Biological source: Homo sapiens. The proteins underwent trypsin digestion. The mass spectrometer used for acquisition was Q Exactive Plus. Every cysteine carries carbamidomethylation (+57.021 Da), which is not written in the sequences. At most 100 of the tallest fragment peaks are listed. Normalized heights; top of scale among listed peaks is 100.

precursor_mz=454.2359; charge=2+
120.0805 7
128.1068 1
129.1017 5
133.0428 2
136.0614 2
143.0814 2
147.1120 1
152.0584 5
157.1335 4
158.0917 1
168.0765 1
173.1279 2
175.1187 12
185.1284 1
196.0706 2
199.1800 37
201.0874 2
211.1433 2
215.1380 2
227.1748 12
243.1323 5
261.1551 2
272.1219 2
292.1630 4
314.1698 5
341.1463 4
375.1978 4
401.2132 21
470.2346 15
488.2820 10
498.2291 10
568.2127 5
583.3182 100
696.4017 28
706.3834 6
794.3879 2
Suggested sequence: ILLS(+79.97)PER
Probability correct: 0.99
Elemental formula: C37H67N10O14P
Theoretical neutral mass: 906.4576 Da
Mass error: -0.4 ppm
Explained intensity: 72%
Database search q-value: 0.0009
Protein match: DNA-directed RNA polymerase II subunit RPB1 (POLR2A, P24928)
Labelled peaks: y1 (175.1187); y3 (401.2132); y4 (568.2127); b2 (227.1748); y1-17 (158.0917); y4-98 (470.2346); y5-98 (583.3182); y5-98^2 (292.1630); y6-98 (696.4017); a2 (199.1800)